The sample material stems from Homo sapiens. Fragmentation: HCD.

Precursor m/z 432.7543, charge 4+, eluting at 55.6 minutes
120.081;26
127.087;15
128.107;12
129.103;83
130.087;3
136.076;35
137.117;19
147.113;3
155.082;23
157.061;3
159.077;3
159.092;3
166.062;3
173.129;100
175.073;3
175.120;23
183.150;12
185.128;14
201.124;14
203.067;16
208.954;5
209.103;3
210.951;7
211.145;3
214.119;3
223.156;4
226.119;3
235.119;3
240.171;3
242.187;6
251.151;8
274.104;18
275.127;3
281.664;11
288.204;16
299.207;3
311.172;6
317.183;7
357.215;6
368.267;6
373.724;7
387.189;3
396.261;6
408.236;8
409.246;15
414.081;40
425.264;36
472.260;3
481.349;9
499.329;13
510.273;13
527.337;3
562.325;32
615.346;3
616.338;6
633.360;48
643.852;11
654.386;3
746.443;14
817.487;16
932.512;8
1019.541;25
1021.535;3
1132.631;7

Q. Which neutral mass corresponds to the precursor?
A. 1726.988 Da. Working: subtract the proton mass 1.00728 from the m/z, then multiply by 4.

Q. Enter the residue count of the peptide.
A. Peptide length = 16 residues.

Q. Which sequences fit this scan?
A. SILKGPISDALAHHLR
Match confidence: 99%

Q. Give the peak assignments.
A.
127.087: internal GP-CO
155.082: internal GP
173.129: a(2)
175.073: internal SD-CO
175.120: y(1)
183.150: internal PI-CO
185.128: internal AL
201.124: b(2)
203.067: internal SD
209.103: internal AH
211.145: internal PI
223.156: internal HL-CO
242.187: internal LK
251.151: internal HL
274.104: internal SDA
275.127: internal HH
281.664: y(4) 2+
288.204: y(2)
299.207: internal LKG
317.183: y(5) 2+
373.724: y(6) 2+
387.189: internal ISDA
396.261: internal LKGP
408.236: y(3)-NH3
409.246: y(7) 2+
425.264: y(3)
499.329: b(5)
510.273: y(9) 2+
562.325: y(4)
615.346: y(11) 2+
616.338: y(5)-NH3
633.360: y(5)
643.852: y(12) 2+
746.443: y(6)
817.487: y(7)
932.512: y(8)
1019.541: y(9)
1132.631: y(10)

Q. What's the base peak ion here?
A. m/z 173.129 is due to a(2), that is, the first 2 residues (SI), charge 1+, minus CO.

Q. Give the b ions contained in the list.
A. b2 and b5.

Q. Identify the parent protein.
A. Activity-dependent neuroprotector homeobox protein (ADNP, Q9H2P0), residues 629 to 644.

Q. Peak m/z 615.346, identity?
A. The ion at m/z 615.346 is y(11) 2+, corresponding to the last 11 residues (PISDALAHHLR), charge 2+.